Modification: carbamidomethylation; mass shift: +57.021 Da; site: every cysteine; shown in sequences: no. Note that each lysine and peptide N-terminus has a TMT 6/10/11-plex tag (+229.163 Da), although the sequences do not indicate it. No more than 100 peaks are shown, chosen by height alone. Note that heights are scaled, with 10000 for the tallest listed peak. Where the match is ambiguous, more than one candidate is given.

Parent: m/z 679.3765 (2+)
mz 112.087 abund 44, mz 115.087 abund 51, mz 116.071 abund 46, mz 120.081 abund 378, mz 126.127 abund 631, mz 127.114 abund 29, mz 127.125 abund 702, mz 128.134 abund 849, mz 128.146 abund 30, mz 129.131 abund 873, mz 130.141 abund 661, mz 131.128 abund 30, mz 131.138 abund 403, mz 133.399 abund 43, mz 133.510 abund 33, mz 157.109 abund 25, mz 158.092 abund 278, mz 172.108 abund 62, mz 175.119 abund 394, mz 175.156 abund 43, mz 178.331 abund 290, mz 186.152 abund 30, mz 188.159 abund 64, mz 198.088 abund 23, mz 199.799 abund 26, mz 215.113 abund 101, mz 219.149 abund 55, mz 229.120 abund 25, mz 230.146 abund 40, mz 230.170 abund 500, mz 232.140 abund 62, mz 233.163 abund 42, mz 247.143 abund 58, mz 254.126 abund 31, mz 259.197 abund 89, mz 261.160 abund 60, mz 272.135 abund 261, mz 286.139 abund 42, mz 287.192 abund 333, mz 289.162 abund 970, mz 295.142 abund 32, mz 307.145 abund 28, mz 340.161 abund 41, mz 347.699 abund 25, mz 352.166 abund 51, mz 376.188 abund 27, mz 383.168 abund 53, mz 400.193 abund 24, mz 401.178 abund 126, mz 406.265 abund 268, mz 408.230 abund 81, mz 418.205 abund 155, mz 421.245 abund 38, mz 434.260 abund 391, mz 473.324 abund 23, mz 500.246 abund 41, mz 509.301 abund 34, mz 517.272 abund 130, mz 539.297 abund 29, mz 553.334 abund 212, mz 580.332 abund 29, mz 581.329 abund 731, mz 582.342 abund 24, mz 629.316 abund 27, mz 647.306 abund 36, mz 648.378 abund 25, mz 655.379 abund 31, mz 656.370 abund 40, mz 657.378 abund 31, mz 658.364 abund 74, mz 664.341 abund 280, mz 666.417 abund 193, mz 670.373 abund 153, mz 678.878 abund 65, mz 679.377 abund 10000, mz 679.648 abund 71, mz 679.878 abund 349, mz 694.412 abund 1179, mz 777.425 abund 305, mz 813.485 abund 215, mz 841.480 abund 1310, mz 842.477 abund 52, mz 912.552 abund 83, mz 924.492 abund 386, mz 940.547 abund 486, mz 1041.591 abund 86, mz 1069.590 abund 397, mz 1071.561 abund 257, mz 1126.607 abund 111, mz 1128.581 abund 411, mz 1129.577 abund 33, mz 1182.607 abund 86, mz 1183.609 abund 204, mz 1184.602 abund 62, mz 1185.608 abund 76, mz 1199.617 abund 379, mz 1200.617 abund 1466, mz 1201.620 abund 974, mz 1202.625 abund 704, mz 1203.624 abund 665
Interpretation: GFFLFVEGGR - very strong
Elemental formula: C63[13C]4H97N14[15N]O15; Calculated monoisotopic mass: 1356.7393 Da; Precursor mass error: -0.6 ppm; Explained intensity: 79%; Backbone bonds with an ion: 9 of 9; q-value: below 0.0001; Neutral mass: 1356.738 Da
Peaks accounted for: 679.377: p(2+); 841.480: b5; 694.412: b4; 289.162: y3; 129.131: reporter; 128.134: reporter; 581.329: b3; 127.125: reporter; 130.141: reporter; 126.127: reporter; 230.170: cleaved tag; 940.547: b6; 131.138: reporter; 1069.590: b7; 175.119: y1; 434.260: b2; 924.492: y8; 120.081: imm. F; 679.878: p(2+) isotope; 287.192: b1; 777.425: y7; 664.341: y6; 158.092: y1-NH3; 406.265: a2; 272.135: y3-NH3; 1071.561: y9; 813.485: a5; 553.334: a3; 666.417: a4; 418.205: y4; 670.373: p-H2O(2+); 517.272: y5; 401.178: y4-NH3; 1126.607: b8; 215.113: y2-NH3; 259.197: a1; 1041.591: a7; 912.552: a6; 408.230: int(FFL); 232.140: y2; 261.160: int(FL); 247.143: int(FV); 219.149: int(FV-CO); 842.477: b5 isotope; 112.087: imm. R-NH3; 286.139: int(VEG); 233.163: int(FL-CO); 500.246: y5-NH3; 295.142: int(FF); 376.188: int(FVE); 229.120: int(VE); 157.109: y1-H2O; 400.193: y4-H2O

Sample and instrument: This sample is of Homo sapiens origin. Digestion was done with trypsin. Instrument: Orbitrap Fusion Lumos (fragmentation by HCD).